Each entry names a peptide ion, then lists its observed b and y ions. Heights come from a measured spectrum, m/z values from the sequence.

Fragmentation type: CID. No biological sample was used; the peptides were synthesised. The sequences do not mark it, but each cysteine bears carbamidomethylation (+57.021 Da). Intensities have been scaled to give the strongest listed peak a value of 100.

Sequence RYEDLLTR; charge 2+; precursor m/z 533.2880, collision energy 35
175.1190 16 (y1), 276.1666 5 (y2), 320.1717 3 (b2), 339.1663 1 (b5^2), 373.7058 3 (y6^2), 389.2507 2 (y3)
395.7083 4 (b6^2), 446.2322 4 (b7^2), 449.2143 7 (b3), 502.3347 100 (y4), 564.2413 68 (b4), 617.3617 9 (y5)
677.3253 8 (b5), 746.4043 5 (y6), 790.4094 15 (b6), 891.4570 14 (b7), 909.4677 10 (y7)

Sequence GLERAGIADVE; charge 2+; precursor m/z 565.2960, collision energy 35
171.1128 1 (b2), 247.1288 16 (y2), 300.1554 2 (b3), 362.1558 8 (y3), 384.7218 1 (b8^2), 415.7220 3 (y8^2)
433.1929 25 (y4), 442.2352 27 (b9^2), 456.2565 17 (b4), 480.2433 5 (y9^2), 491.7694 100 (b10^2), 527.2936 15 (b5)
536.7853 14 (y10^2), 546.2770 19 (y5), 584.3151 7 (b6), 603.2985 3 (y6), 674.3356 6 (y7), 697.3992 47 (b7)
768.4363 33 (b8), 830.4366 5 (y8), 883.4632 47 (b9), 959.4792 5 (y9), 982.5316 40 (b10)

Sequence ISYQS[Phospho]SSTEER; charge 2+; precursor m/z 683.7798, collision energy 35
201.1234 2 (b2), 304.1616 18 (y2), 311.1456 4 (y5^2), 364.1867 4 (b3), 433.2041 20 (y3), 438.1608 1 (y7^2)
492.2453 33 (b4), 502.1900 8 (y8^2), 534.2518 22 (y4), 583.7217 100 (y9^2), 621.2839 22 (y5), 627.2377 27 (y10^2)
659.2437 3 (b5), 708.3159 1 (y6), 875.3142 56 (y7), 934.3553 10 (b8), 1003.3728 4 (y8), 1063.3979 4 (b9)
1166.4362 11 (y9), 1192.4406 9 (b10), 1253.4681 4 (y10)

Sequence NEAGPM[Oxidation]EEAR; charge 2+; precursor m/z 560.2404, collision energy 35
175.1190 3 (y1), 244.0928 41 (b2), 246.1561 5 (y2), 315.1299 27 (b3), 372.1514 14 (b4), 374.6683 9 (y6^2)
375.1987 6 (y3), 403.1791 7 (y7^2), 438.6976 33 (y8^2), 469.2041 5 (b5), 503.2189 18 (y9^2), 504.2412 11 (y4)
616.2396 2 (b6), 651.2767 4 (y5), 745.2821 7 (b7), 748.3294 43 (y6), 805.3509 100 (y7), 874.3247 5 (b8)
876.3880 72 (y8), 945.3618 2 (b9)

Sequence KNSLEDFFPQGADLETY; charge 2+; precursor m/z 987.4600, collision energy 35
283.1288 3 (y2), 330.1772 2 (b3), 412.1714 3 (y3), 443.2613 5 (b4), 525.2555 3 (y4), 539.7639 2 (b9^2)
572.3038 20 (b5), 640.2825 5 (y5), 667.8224 1 (b12^2), 687.3308 33 (b6), 711.3196 44 (y6), 725.3359 9 (b13^2)
768.3410 20 (y7), 781.8779 14 (b14^2), 834.3992 100 (b7), 846.3992 47 (b15^2), 896.3996 56 (y8), 981.4677 2 (b8)
993.4524 83 (y9), 1078.5204 10 (b9), 1140.5208 100 (y10), 1206.5790 56 (b10), 1263.6005 10 (b11), 1287.5892 13 (y11)
1334.6376 43 (b12), 1402.6161 14 (y12), 1449.6644 26 (b13), 1531.6587 6 (y13), 1562.7485 33 (b14), 1644.7428 1 (y14)
1691.7911 16 (b15), 1731.7748 2 (y15)

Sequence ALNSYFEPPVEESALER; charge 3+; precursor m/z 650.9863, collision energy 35
299.1714 1 (b3), 304.1616 10 (y2), 352.6823 2 (y6^2), 417.2456 30 (y3), 488.2827 19 (y4), 515.2642 5 (y9^2)
549.2667 5 (b5), 563.7906 100 (y10^2), 575.3148 24 (y5), 628.3119 15 (y11^2), 696.3351 10 (b6), 701.8461 10 (y12^2)
704.3574 21 (y6), 783.3777 3 (y13^2), 825.3777 21 (b7), 826.8937 3 (y14^2), 833.4000 29 (y7), 883.9152 3 (y15^2)
922.4305 3 (b8), 932.4683 4 (y8), 1029.5211 3 (y9), 1118.5516 7 (b10), 1126.5739 1 (y10)

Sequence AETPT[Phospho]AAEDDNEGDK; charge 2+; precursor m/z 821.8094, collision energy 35
302.1347 3 (b3), 319.1612 4 (y3), 399.1874 1 (b4), 448.2038 2 (y4), 532.2123 1 (y10^2), 562.2467 9 (y5)
580.2014 1 (b5), 622.7194 34 (y11^2), 651.2385 10 (b6), 671.2457 100 (y12^2), 677.2737 8 (y6), 722.2756 56 (b7)
786.2909 3 (y14^2), 792.3006 14 (y7), 851.3182 1 (b8), 921.3432 25 (y8), 966.3452 3 (b9), 992.3803 37 (y9)
1063.4175 9 (y10), 1081.3722 1 (b10), 1244.4314 4 (y11), 1324.4576 2 (b12), 1341.4843 14 (y12), 1442.5319 2 (y13)
1496.5061 2 (b14)

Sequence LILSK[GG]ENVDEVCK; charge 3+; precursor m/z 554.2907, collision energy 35
227.1754 22 (b2), 307.1435 2 (y2), 340.2595 4 (b3), 375.1786 1 (y6^2), 406.2119 3 (y3), 427.2915 2 (b4)
432.2000 2 (y7^2), 456.7611 2 (b7^2), 496.7213 3 (y8^2), 506.2953 10 (b8^2), 535.2545 5 (y4), 563.8088 2 (b9^2)
617.7902 10 (y9^2), 650.2814 26 (y5), 661.3063 44 (y10^2), 669.4294 2 (b5), 717.8483 100 (y11^2), 749.3498 4 (y6)
757.8796 2 (b12^2), 774.3903 6 (y12^2), 798.4720 2 (b6), 863.3928 2 (y7), 912.5149 1 (b7), 992.4354 1 (y8)

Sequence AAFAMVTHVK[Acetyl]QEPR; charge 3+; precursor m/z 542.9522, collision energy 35
272.1717 4 (y2), 290.1499 12 (b3), 361.1870 13 (b4), 399.7271 6 (y6^2), 415.2049 1 (b8^2), 464.7391 3 (b9^2)
468.2565 12 (y7^2), 492.2275 9 (b5), 518.7803 25 (y8^2), 529.2729 9 (y4), 568.3146 29 (y9^2), 591.2960 7 (b6)
613.8212 1 (b11^2), 633.8348 84 (y10^2), 669.3533 87 (y11^2), 678.3425 3 (b12^2), 692.3436 4 (b7), 699.3784 4 (y5)
742.8876 100 (y12^2), 778.4061 3 (y13^2), 829.4025 3 (b8)

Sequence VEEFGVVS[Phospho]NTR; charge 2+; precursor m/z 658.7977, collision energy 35
229.1183 44 (b2), 276.1666 9 (y2), 328.6418 3 (y5^2), 358.1609 58 (b3), 390.2096 22 (y3), 406.6867 6 (y7^2)
480.2209 8 (y8^2), 505.2293 46 (b4), 544.7422 90 (y9^2), 557.2079 99 (y4), 562.2507 27 (b5), 609.2635 56 (y10^2)
661.3192 2 (b6), 755.3447 31 (y6), 760.3876 50 (b7), 812.3662 100 (y7), 927.3859 4 (b8), 959.4346 86 (y8)
1041.4288 2 (b9), 1088.4772 28 (y9), 1142.4766 7 (b10), 1217.5198 1 (y10)